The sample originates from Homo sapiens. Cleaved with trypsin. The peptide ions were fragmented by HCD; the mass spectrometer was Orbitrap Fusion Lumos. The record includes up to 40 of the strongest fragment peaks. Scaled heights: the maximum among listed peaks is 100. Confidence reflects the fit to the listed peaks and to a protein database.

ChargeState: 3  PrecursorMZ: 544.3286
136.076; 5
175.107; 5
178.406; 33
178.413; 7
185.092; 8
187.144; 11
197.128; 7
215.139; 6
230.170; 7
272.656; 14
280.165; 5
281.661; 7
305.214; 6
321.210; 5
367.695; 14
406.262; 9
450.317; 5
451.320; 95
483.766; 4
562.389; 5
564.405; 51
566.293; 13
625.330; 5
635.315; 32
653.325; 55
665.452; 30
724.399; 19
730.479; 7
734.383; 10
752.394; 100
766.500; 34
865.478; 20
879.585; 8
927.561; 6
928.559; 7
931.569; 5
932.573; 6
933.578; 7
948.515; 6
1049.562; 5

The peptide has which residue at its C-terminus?
The residue is lysine (K).

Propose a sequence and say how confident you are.
#1 [+304.2071]-TC[+57.0215]SVITTLK[+304.2071] | firm

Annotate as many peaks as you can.
187.144 is int IT-CO, 197.128 is int IT-H2O, 215.139 is int IT, 305.214 is intact tag, 406.262 is b(1), 451.320 is y(1), 564.405 is y(2), 566.293 is b(2), 625.330 is a(3), 635.315 is b(3)-H2O, 653.325 is b(3), 665.452 is y(3), 724.399 is a(4), 734.383 is b(4)-H2O, 752.394 is b(4), 766.500 is y(4), 865.478 is b(5), 879.585 is y(5), 948.515 is b(6)-H2O, 1049.562 is b(7)-H2O

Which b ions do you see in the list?
b1, b2, b3, b4 and b5.